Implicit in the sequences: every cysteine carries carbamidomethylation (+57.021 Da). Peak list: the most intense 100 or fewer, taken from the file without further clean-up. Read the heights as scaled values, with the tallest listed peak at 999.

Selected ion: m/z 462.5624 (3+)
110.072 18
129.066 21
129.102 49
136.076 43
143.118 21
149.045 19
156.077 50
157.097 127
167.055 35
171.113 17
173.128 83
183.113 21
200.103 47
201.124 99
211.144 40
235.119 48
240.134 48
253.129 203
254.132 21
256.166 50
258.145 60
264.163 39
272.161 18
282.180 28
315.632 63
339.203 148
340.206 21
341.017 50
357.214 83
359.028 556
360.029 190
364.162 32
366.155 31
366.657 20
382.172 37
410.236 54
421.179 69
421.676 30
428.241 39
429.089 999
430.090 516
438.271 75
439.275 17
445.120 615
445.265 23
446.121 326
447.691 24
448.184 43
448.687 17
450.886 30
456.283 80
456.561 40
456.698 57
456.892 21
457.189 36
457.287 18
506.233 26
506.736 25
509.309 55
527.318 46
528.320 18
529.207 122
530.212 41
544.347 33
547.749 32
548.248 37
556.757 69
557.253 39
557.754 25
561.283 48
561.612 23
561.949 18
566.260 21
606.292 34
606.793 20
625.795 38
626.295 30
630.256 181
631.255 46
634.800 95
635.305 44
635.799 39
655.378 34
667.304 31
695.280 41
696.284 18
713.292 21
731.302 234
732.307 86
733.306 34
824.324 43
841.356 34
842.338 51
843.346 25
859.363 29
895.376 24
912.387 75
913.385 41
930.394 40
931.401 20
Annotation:
731.302,y6
253.129,y2
630.256,y5
339.203,b4-H2O
157.097,b2
529.207,y4
634.800,y12-H2O^2
732.307,y6 M+1
357.214,b4
456.283,b5
438.271,b5-H2O
912.387,y8-H2O
421.179,y7-H2O^2
556.757,y10-H2O^2
315.632,y5^2
258.145,int. GVT
456.698,y8-H2O^2
509.309,b6-H2O
842.338,y7-NH3
256.166,b3
156.077,y1
129.102,a2
240.134,int. GVT-H2O
235.119,y2-H2O
631.255,y5 M+1
527.318,b6
635.305,y12-H2O^2 M+1
913.385,y8-H2O M+1
530.212,y4 M+1
930.394,y8
456.561,parent-H2O^3
557.253,y10-H2O^2 M+1
382.172,y3
457.189,y8-NH3^2
655.378,b7
733.306,y6 M+2
606.292,y11-H2O^2
841.356,y7-H2O
364.162,y3-H2O
667.304,y6-CH4SO
366.155,y6^2
859.363,y7
506.233,y9-H2O^2
843.346,y7-NH3 M+1
506.736,y9-H2O^2 M+1
557.754,y10-H2O^2 M+2
340.206,b4-H2O M+1
254.132,y2 M+1
566.260,y5-CH4SO
456.892,parent-H2O^3 M+1
713.292,y6-H2O
366.657,y6^2 M+1
931.401,y8 M+1
606.793,y11-H2O^2 M+1
528.320,b6 M+1
110.072,Imm-H
272.161,int. TVA
439.275,b5-H2O M+1
Rank 1: VGVTVAQTTM[Oxidation]EPH 0.99
Modified residues: oxidation on M10
Theoretical neutral mass: 1384.6657 Da
Precursor error: -0.2 ppm
Bond coverage: 11 of 12
From protein: Glutamine--tRNA ligase (QARS1, P47897)
Location: 539-551
Taxon: Homo sapiens
Observed mass: 1384.665 Da
Order not shown by the fragments: V1-G2

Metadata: The sample material stems from Homo sapiens. Fragmentation was done with HCD.